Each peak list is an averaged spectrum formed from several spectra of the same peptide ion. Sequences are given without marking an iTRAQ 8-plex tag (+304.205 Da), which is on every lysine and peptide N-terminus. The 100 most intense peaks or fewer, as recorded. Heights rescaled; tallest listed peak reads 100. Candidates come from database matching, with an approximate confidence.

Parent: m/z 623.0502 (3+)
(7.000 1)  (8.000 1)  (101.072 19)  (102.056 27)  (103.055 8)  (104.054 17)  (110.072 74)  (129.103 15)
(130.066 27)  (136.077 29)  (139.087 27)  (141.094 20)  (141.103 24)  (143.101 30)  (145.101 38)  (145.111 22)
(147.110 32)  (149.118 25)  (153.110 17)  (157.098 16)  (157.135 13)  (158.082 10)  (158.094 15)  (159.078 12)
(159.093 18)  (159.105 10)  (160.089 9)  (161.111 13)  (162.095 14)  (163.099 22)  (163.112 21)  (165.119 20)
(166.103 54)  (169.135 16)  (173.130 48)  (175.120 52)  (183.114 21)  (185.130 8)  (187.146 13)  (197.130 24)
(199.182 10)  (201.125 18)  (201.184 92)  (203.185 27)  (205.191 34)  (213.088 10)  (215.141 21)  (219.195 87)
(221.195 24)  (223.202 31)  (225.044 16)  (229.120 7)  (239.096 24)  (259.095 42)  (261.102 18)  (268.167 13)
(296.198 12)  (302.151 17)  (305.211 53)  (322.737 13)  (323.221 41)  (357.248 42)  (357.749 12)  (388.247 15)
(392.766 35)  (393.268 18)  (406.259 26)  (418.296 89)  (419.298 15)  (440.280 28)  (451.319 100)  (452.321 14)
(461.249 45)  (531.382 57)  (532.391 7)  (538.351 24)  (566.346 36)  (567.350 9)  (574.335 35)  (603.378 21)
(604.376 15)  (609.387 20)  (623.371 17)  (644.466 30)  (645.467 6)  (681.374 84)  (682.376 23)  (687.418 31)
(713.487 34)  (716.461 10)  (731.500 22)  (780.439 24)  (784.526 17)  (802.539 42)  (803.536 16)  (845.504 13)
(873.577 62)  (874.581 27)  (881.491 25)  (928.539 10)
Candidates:
#1 ILLSAAITVN[Deamidated]DK, 99%
Elemental formula: C70[13C]14H147N19[15N]2O25
Protein: Uncharacterized lipoprotein YbaY (ybaY, P77717)
Location: 116-127
Interpreted peaks: {"451.32": "y1", "418.30": "b1", "681.37": "y3", "873.58": "b6", "531.38": "b2", "305.21": "cleaved tag", "802.54": "b5", "566.35": "y2", "713.49": "b4-H2O", "644.47": "b3", "874.58": "b6 M+1", "881.49": "y5", "780.44": "y4", "682.38": "y3 M+1", "731.50": "b4", "784.53": "b5-H2O", "803.54": "b5 M+1", "419.30": "b1 M+1", "452.32": "y1 M+1", "567.35": "y2 M+1", "532.39": "b2 M+1", "645.47": "b3 M+1"}

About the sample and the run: The biological material was derived from Escherichia coli. Fragmentation technique: HCD.